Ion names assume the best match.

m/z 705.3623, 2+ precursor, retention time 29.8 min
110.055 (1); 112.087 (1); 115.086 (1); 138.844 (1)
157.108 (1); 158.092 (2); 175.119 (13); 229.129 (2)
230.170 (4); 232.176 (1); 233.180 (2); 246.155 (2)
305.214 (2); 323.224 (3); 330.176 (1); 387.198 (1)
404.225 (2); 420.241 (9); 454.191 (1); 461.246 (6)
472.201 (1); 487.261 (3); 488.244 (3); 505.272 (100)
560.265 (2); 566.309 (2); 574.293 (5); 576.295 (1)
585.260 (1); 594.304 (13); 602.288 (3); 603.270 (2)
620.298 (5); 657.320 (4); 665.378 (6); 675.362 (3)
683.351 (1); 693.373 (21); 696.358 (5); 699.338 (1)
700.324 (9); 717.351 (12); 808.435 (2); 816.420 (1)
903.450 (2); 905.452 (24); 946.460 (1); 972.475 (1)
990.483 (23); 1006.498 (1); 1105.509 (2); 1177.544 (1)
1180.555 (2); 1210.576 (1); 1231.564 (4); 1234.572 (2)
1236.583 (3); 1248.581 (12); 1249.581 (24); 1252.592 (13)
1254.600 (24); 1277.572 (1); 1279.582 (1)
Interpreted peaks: y5 505.272, b6 905.452, y10 990.483, b4 693.373, y1 175.119, b3 594.304, y7 717.351, b1 420.241, y7-17 700.324, a4 665.378, y6 620.298, p-18(2+) 696.358, y6-18 602.288, b4-18 675.362, y5-17 488.244, y5-18 487.261, y9 903.450, y4 404.225, y1-17 158.092, y2-17 229.129, y6-17 603.270, whole tag 305.214, a3 566.309, y2 246.155, b3-18 576.295, b7 1006.498, y3-17 330.176, y10-18 972.475, immonium R-17 112.087, y4-17 387.198, y8 816.420, internal PN(deam)TGT 472.201, y7-18 699.338, y1-18 157.108
Assignment: (tmtpro)-DSSVPN(deam)TGTAR
Reliability: 99%
Modifications: a TMTpro tag on the N-terminus and deamidation on N6 | Chemical formula: C51[13C]7H97N15[15N]2O23 | Error: -1.3 ppm | Share of listed intensity explained: 69% | Backbone bonds with an ion: 9 of 10 | Organism: Homo sapiens | Observed mass: 1408.710 Da | Stretches of unproven order: G8-T9

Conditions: The sample was taken from Homo sapiens. Enzyme: trypsin. These are HCD spectra acquired on Orbitrap Exploris 480.